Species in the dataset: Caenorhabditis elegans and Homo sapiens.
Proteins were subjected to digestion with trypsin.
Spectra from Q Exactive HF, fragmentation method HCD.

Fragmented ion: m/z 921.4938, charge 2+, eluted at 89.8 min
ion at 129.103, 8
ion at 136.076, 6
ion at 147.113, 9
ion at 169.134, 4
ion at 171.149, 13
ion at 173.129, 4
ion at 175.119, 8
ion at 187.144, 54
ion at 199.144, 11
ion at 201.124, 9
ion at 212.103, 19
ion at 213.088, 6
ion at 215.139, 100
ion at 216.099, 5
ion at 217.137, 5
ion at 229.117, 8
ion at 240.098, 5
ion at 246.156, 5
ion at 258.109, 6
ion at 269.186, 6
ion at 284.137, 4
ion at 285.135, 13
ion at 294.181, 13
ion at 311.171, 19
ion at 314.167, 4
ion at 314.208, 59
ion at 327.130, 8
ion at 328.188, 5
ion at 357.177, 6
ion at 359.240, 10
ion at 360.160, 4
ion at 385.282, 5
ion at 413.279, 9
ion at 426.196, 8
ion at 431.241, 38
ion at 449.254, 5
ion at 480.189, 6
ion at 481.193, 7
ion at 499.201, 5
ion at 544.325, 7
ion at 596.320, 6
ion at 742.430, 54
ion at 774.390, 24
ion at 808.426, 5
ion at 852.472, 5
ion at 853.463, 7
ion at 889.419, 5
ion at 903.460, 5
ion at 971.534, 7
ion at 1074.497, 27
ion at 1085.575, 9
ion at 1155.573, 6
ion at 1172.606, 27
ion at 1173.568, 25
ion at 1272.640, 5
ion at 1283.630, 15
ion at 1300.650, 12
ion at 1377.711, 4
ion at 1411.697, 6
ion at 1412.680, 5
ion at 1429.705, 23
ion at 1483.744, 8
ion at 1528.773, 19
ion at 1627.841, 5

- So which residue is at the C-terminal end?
  That is lysine (K).

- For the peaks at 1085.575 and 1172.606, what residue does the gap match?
  The spacing of 87.031 matches serine (S), whose residue mass is 87.032.

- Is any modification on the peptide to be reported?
  No reportable modification.

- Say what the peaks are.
  129.10 -> y1-18; 147.11 -> y1; 171.15 -> internal-VV-28; 187.14 -> a2; 199.14 -> internal-VV; 201.12 -> internal-VE-28; 215.14 -> b2; 216.10 -> internal-QS; 229.12 -> internal-VE; 240.10 -> internal-EQ-18; 258.11 -> internal-EQ; 285.14 -> internal-HF; 294.18 -> y2; 314.21 -> b3; 328.19 -> internal-VVE; 357.18 -> internal-VEQ; 385.28 -> a4; 413.28 -> b4; 431.24 -> y3; 449.25 -> internal-PTIH; 544.33 -> y4; 596.32 -> internal-PTIHF; 742.43 -> y6; 852.47 -> y7-18; 853.46 -> y7-17; 971.53 -> y8; 1085.58 -> y9; 1155.57 -> y10-17; 1172.61 -> y10; 1283.63 -> y11-17; 1411.70 -> y12-18; 1412.68 -> y12-17; 1429.71 -> y12; 1528.77 -> y13; 1627.84 -> y14

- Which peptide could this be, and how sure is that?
  TLVVEQSNTQPTIHFK
Conf.: confident, 99%